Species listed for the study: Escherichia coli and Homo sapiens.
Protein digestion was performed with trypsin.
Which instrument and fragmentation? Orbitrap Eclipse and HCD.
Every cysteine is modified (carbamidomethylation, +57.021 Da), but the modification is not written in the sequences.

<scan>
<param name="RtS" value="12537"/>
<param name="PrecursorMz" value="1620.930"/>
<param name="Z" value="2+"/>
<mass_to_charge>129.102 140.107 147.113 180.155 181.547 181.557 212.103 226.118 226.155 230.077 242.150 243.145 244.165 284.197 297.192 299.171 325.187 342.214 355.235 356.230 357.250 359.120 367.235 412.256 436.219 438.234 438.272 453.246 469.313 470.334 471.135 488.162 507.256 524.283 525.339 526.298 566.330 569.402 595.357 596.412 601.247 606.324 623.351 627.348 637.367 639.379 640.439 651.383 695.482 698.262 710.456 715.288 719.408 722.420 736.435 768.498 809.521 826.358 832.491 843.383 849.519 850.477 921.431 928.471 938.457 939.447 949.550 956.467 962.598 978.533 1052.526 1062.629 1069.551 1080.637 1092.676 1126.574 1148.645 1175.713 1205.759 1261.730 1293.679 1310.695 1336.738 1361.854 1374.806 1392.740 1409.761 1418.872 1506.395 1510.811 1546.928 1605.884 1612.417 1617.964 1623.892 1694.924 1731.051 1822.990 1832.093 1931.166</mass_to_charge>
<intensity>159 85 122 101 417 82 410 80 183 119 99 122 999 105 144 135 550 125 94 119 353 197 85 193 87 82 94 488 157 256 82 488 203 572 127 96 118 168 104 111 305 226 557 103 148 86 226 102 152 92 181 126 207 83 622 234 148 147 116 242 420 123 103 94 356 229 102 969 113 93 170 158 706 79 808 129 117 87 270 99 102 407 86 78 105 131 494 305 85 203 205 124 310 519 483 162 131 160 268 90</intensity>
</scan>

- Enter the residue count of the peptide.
  The peptide has 30 residues.

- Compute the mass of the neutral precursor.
  Multiplying (m/z − 1.00728) by 2 gives a neutral mass of 3239.845 Da.

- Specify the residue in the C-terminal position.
  The residue is lysine (K).

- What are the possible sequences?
  NDEELNKLLGK(prop)VTIAQGGVLPNIQAVLLPK
Confidence in the match: 0.90
Not ruled out: none close

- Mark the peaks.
  129.10 [y1-H2O], 147.11 [y1], 212.10 [internal PN], 226.16 [y2-H2O], 230.08 [b2], 242.15 [internal GK(prop)], 243.15 [internal NK], 244.17 [y2], 284.20 [internal K(prop)V], 299.17 [internal QAV], 325.19 [internal LPN], 355.24 [internal LGK(prop)], 356.23 [internal LNK], 357.25 [y3], 359.12 [b3], 367.24 [internal GVLP], 412.26 [internal IQAV], 438.27 [internal LPNI], 453.25 [internal PNIQ], 469.31 [internal LNKL], 470.33 [y4], 471.14 [b4-NH3], 488.16 [b4], 524.28 [internal PNIQA], 569.40 [y5], 601.25 [b5], 623.35 [internal PNIQAV], 640.44 [y6], 698.26 [b6-NH3], 715.29 [b6], 768.50 [y7], 826.36 [b7-NH3], 843.38 [b7], 928.47 [a8], 938.46 [b8-H2O], 939.45 [b8-NH3], 956.47 [b8], 1052.53 [b9-NH3], 1069.55 [b9], 1092.68 [y10], 1126.57 [b10], 1205.76 [y11], 1293.68 [b11-NH3], 1310.70 [b11], 1336.74 [b25²⁺], 1361.85 [y13], 1392.74 [b12-NH3], 1409.76 [b12], 1418.87 [y14], 1506.40 [y28²⁺], 1510.81 [b13], 1546.93 [y15], 1605.88 [b14-H2O], 1612.42 [precursor-NH3²⁺], 1617.96 [y16], 1623.89 [b14], 1694.92 [b15], 1731.05 [y17], 1822.99 [b16], 1832.09 [y18], 1931.17 [y19]

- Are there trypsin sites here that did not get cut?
  Missed after K7; count 1.

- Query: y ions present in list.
  y1, y2, y3, y4, y5, y6, y7, y10, y11, y13, y14, y15, y16, y17, y18, y19 and y28.

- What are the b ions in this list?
  b2, b3, b4, b5, b6, b7, b8, b9, b10, b11, b12, b13, b14, b15, b16 and b25.